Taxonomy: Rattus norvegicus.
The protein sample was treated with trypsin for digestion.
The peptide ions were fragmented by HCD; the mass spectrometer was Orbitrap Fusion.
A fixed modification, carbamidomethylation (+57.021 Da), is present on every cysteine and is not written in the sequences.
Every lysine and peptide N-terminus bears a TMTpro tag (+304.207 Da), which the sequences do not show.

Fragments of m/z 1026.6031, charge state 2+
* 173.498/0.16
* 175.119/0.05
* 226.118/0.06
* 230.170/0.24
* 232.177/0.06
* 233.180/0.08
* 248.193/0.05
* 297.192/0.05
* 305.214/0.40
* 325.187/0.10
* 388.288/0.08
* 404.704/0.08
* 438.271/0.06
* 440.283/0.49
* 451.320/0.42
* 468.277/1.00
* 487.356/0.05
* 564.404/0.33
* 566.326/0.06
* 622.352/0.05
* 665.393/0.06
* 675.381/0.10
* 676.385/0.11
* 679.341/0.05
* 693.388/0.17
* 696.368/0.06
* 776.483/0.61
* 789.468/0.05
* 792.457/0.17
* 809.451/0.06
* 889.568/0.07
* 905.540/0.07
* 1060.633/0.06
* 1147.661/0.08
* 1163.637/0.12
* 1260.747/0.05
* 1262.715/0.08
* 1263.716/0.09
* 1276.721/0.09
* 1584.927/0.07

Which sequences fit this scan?
YPGAVLSGNLPDLK
Confidence: 0.99
Not ruled out: -

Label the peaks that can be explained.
{"226.12": "PGA internal", "305.21": "cleaved tag", "325.19": "NLP internal", "438.27": "PGAVL internal", "440.28": "a1", "451.32": "y1", "468.28": "b1", "564.40": "y2", "622.35": "b3", "665.39": "a4", "675.38": "b4-H2O", "693.39": "b4", "776.48": "y4", "792.46": "b5", "889.57": "y5", "905.54": "b6", "1060.63": "y7", "1147.66": "y8", "1163.64": "b9", "1260.75": "y9", "1276.72": "b10", "1584.93": "y13"}

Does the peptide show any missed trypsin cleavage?
No site was missed.

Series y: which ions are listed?
y1, y2, y4, y5, y7, y8, y9 and y13.

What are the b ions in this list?
b1, b3, b4, b5, b6, b9 and b10.

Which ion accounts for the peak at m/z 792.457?
The peak at m/z 792.457 comes from b5, that is, the first 5 residues (YPGAV), charge 1+.